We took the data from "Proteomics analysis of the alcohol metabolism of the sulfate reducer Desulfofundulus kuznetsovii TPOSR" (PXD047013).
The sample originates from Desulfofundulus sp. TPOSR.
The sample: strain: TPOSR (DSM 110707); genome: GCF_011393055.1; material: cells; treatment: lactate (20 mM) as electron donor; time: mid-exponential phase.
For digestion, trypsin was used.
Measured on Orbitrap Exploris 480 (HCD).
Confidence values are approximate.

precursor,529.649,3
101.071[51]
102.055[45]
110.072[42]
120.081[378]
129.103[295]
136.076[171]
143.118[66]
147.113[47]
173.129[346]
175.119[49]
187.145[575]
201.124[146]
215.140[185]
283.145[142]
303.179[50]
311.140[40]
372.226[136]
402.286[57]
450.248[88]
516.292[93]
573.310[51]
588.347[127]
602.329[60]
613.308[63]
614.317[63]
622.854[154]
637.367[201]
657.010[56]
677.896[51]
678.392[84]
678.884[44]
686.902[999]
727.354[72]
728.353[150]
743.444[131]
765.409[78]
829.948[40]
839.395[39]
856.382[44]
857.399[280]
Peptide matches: {"TLVSRLESLGEVRK": "strong, 90%"}
Modified residues: none
Chemical formula: C68H123N21O22
Matched intensity: 58%
Bonds covered: 6 of 13
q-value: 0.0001
Neutral mass: 1585.925 Da
Peak identities: 102.055 -> imm(E), 129.103 -> y_1-H2O, 147.113 -> y_1, 173.129 -> internal SL-CO, 187.145 -> a_2, 201.124 -> internal SL, 215.140 -> b_2, 402.286 -> y_3, 450.248 -> y_8-H2O^2+, 588.347 -> y_5, 637.367 -> y_11^2+, 677.896 -> y_12-H2O^2+, 678.392 -> y_12-NH3^2+, 686.902 -> y_12^2+, 743.444 -> y_13^2+